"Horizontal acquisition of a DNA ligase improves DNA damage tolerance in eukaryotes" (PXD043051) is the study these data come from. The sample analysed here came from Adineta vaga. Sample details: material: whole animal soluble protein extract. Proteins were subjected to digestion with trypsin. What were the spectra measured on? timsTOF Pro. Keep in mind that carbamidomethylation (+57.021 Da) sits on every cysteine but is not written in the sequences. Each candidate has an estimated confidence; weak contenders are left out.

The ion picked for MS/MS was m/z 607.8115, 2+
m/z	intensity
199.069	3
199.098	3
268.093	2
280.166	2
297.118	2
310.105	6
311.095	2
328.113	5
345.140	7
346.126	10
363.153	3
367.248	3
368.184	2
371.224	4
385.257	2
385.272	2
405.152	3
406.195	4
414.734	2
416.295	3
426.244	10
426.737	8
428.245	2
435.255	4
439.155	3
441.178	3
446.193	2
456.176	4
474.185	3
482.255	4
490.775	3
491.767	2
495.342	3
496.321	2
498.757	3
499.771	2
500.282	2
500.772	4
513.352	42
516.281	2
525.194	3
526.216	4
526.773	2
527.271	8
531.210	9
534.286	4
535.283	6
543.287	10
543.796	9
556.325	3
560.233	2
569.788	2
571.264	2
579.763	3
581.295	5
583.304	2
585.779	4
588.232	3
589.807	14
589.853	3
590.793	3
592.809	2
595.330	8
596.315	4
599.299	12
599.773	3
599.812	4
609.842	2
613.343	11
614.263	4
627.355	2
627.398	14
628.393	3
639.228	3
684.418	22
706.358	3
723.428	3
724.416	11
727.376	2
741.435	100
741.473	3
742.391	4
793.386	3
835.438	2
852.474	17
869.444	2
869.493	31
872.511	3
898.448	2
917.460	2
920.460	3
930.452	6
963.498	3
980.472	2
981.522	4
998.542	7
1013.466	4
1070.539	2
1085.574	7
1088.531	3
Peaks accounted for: b2-H2O at 199.069; b3-H2O at 328.113; internal SEQ at 345.140; b3 at 346.126; internal PLR at 367.248; y7++ at 371.224; y3 at 416.295; y8-NH3++ at 426.737; y8++ at 435.255; a4 at 446.193; b4-H2O at 456.176; b4 at 474.185; y9-H2O++ at 490.775; y4-H2O at 495.342; y4-NH3 at 496.321; y9++ at 499.771; y4 at 513.352; b5 at 531.210; y10-H2O++ at 534.286; y10++ at 543.287; a6 at 560.233; b6 at 588.232; precursor-NH3++ at 599.299; y5 at 627.398; y6 at 684.418; y7-NH3 at 724.416; y7 at 741.435; y8-NH3 at 852.474; y8 at 869.493; y9-NH3 at 981.522; y9 at 998.542; y10 at 1085.574
Best match: [Acetyl]-SSEQGGNPLRK [99%]
Chemical formula: C49H83N17O19 | Monoisotopic mass: 1213.6051 Da | Mass error: +2.7 ppm | Backbone bonds with an ion: 8 of 10 | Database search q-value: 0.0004